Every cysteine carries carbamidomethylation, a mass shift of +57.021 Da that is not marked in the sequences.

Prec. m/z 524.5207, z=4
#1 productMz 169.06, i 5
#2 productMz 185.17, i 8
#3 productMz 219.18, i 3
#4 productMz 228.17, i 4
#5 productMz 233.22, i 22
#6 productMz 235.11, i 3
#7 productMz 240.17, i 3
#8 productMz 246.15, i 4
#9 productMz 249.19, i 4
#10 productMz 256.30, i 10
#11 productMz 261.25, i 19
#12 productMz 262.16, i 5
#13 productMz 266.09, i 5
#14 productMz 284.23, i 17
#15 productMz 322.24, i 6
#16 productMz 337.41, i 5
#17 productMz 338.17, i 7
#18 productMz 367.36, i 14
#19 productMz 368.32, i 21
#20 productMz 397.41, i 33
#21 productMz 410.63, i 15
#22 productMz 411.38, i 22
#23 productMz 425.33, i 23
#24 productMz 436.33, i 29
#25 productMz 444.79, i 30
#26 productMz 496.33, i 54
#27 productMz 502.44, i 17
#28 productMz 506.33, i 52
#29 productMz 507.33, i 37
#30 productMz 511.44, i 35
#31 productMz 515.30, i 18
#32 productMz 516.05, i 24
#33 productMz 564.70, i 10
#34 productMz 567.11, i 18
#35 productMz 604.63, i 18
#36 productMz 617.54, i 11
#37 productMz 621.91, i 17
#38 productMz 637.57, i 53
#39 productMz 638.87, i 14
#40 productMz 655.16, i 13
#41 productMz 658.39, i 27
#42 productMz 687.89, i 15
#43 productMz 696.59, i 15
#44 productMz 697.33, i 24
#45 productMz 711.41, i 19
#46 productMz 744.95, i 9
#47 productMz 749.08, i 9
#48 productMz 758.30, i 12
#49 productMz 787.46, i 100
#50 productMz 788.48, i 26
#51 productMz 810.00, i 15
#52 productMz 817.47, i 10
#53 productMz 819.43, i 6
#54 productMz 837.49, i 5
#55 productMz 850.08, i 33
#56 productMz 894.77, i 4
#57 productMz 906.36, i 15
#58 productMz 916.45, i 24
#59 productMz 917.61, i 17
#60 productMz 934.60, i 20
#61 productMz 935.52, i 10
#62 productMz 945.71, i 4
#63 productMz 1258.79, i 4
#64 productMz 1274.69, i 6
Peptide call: LAYEINDFK[Label:13C(6)15N(2)]DGFYNIVR[Label:13C(6)15N(4)] - almost certain
Molecular formula: C85[13C]12H141N17[15N]6O28 | Theoretical neutral mass: 2094.0541 Da | Precursor mass error: -0.2 ppm | Source protein: Small ribosomal subunit protein bS6 (rpsF, A6QE47) | Location: 48-64 | Protein's organism: Staphylococcus aureus
Fragment ions:
637.57 b11^2 or y15^3
511.44 y4
850.08 b14^2
397.41 y3
411.38 y6^2
711.41 b12^2
284.23 y2
810.00 y13^2
696.59 y11^2
906.36 b15^2
638.87 y10^2
256.30 y4^2
185.17 y1 or b2
819.43 b7
1274.69 b11
266.09 y2-18
1258.79 y10-18

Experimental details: Source species: Staphylococcus aureus subsp. aureus str. Newman. Experimental condition: strain: Newman; material: cells; medium: chemically defined medium without methionine; treatment: methionine addition after methionine deprivation; dose: 10 mM methionine. Digestion enzyme: trypsin. Expect fragment mass errors of up to 0.5 m/z.